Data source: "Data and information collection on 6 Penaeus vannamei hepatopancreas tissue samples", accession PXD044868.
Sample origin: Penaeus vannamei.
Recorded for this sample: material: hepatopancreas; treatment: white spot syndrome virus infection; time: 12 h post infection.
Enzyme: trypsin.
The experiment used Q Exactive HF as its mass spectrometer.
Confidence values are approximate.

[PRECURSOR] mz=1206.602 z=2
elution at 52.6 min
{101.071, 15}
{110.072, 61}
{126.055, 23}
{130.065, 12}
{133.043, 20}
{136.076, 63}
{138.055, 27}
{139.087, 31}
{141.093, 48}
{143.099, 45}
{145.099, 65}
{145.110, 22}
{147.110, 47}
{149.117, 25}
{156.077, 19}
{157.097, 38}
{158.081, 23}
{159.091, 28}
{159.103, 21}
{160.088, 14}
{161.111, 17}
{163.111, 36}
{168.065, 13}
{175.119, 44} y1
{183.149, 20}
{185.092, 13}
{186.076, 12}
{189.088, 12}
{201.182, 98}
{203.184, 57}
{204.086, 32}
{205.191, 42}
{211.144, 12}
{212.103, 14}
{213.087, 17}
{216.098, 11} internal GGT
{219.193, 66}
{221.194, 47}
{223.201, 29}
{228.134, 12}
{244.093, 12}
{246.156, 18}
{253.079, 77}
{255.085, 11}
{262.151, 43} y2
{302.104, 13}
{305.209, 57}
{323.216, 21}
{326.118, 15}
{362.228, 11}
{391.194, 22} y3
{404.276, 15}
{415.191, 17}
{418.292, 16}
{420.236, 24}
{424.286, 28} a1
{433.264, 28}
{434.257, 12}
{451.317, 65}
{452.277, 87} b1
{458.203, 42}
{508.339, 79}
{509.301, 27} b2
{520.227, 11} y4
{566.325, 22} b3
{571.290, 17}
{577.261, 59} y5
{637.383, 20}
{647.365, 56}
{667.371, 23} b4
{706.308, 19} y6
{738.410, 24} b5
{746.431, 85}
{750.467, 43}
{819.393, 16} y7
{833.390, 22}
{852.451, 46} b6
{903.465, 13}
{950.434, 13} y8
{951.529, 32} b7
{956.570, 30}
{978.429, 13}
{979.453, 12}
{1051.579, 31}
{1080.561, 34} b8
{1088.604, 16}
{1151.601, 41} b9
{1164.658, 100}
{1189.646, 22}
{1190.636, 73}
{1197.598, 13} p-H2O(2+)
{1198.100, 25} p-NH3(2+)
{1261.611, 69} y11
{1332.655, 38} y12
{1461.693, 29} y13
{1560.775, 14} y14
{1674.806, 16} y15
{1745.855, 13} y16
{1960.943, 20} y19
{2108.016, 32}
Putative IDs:
#1 (+304.21)-FGGTANVEAPLTMIEGEESR (confidence 99%)
Elemental formula: C96[13C]7H166N27[15N]O36S; Monoisotopic mass: 2411.1945 Da; Matched intensity: 27%; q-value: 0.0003; Protein: VWFA domain-containing protein (C7M84_015310, A0A423SR26); Location: 349-368; Taxon: Penaeus vannamei; Measured neutral mass: 2411.189 Da; Residues the ladder does not order: P10-T12